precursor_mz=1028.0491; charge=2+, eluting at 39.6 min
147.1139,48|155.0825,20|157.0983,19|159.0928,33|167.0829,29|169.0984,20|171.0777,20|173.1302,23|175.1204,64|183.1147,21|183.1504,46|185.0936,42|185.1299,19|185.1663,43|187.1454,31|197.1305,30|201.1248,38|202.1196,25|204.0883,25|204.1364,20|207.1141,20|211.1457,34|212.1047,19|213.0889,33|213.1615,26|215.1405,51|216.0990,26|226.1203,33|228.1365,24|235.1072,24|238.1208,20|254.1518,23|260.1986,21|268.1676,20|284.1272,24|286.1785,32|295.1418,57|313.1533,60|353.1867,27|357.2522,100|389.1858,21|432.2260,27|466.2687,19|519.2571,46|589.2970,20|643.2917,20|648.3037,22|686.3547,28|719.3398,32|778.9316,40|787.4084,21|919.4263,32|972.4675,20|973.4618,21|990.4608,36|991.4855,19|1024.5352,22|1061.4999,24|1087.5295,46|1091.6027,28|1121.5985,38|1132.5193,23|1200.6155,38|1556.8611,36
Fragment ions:
y1	147.1139
immonium W	159.0928
y2	260.1986
b3	284.1272
y3	357.2522
y14^2+	778.9316
y9	1091.6027
y14	1556.8611
Proposed peptide: ADPSQPPSALGYTWNIPIK
Conf.: 90%
Mods: none | Calculated mass: 2054.0473 Da | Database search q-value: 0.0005 | Source protein: Glutamyl aminopeptidase (Enpep, P50123) | Residues: 558-576 | Species: Rattus norvegicus | Stretches of unproven order: A1-P3, S4-Q5, P6-L10, G11-I16

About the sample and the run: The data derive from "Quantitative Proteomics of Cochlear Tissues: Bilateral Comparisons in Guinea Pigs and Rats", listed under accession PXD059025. The study's record names Rattus norvegicus and Cavia porcellus. Conditions of this sample: run type: fraction series; material: cochlea (whole tissue); health: healthy; extract: SDS-PAGE in-gel trypsin digest; fraction: gel slice 2. The protein sample was treated with trypsin for digestion. Which instrument and fragmentation? Q Exactive and HCD.